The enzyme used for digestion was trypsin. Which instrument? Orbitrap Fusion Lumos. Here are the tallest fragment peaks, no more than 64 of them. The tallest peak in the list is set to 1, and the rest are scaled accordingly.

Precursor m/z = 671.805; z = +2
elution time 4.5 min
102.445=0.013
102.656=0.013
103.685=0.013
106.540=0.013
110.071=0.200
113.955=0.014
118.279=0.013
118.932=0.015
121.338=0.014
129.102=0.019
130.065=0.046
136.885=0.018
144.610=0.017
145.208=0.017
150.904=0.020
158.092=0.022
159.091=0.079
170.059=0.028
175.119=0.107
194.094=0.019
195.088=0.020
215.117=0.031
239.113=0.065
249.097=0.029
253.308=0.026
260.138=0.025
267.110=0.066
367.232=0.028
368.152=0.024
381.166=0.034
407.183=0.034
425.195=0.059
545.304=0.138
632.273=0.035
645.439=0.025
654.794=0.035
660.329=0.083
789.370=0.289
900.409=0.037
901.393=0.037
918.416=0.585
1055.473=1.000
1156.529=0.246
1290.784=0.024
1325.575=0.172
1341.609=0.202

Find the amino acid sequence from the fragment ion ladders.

Precursor (2+) at m/z 671.805: neutral mass 1341.595 Da.

y series, C-terminal residue first, counted from water plus a proton (19.018):
y1 175.119: +156.101 = R
y(n) 545.304: +370.185 = a gap that this step does not resolve
y(n) 660.329: +115.025 = D
y(n) 789.370: +129.041 = E
y(n) 918.416: +129.046 = E
y(n) 1055.473: +137.057 = H
y(n) 1156.529: +101.056 = T
Interval from the last y ion to the full peptide (MH+): 186.07 = W

Putting the steps together: WTHEED{370.185}R. This is not a full sequence.

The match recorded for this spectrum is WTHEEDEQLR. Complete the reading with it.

370.185: EQL, 370.185 by calculation
Whole peptide: calculated 1341.595 Da, measured 1341.595.

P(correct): 99%
Assignments: 175.119 is y1 | 545.304 is y4 | 660.329 is y5 | 789.370 is y6 | 918.416 is y7 | 1055.473 is y8 | 1156.529 is y9 | 425.195 is b3 | 158.092 is y1-NH3 | 900.409 is y7-H2O | 901.393 is y7-NH3 | 407.183 is b3-H2O | 260.138 is a2 | 239.113 is int(TH) | 249.097 is int(HE-H2O) | 267.110 is int(HE) | 110.071 is imm(H) | 159.091 is imm(W)